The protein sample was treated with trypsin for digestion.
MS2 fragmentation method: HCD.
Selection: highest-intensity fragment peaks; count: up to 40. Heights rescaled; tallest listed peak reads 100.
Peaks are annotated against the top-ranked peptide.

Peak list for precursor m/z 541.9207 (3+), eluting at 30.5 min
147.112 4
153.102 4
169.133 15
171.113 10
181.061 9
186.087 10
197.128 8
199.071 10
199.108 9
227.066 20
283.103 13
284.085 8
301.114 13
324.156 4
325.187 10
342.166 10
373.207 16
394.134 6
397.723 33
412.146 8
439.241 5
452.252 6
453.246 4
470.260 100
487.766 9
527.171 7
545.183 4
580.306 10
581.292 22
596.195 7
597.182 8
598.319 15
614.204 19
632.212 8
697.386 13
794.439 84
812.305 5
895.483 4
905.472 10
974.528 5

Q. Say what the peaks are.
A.
* 147.112 = y1
* 169.133 = internal PV-CO
* 171.113 = internal PT-CO
* 186.087 = internal GQ
* 197.128 = internal PV
* 199.108 = internal PT
* 227.066 = b2-H2O
* 284.085 = b3-H2O
* 301.114 = internal DGQ
* 324.156 = internal PPE
* 325.187 = internal PVQ
* 373.207 = y3
* 397.723 = y7(2+)
* 412.146 = b4-H2O
* 439.241 = y8-H2O(2+)
* 452.252 = y4-H2O
* 470.260 = y4
* 487.766 = y9-H2O(2+)
* 527.171 = b5-H2O
* 545.183 = b5
* 580.306 = y5-H2O
* 581.292 = y5-NH3
* 598.319 = y5
* 614.204 = b6-H2O
* 632.212 = b6
* 697.386 = y6
* 794.439 = y7
* 812.305 = b8-H2O
* 895.483 = y8
* 974.528 = y9-H2O

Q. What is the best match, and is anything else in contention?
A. EDGQDSPTPVQPPEK
Confidence: high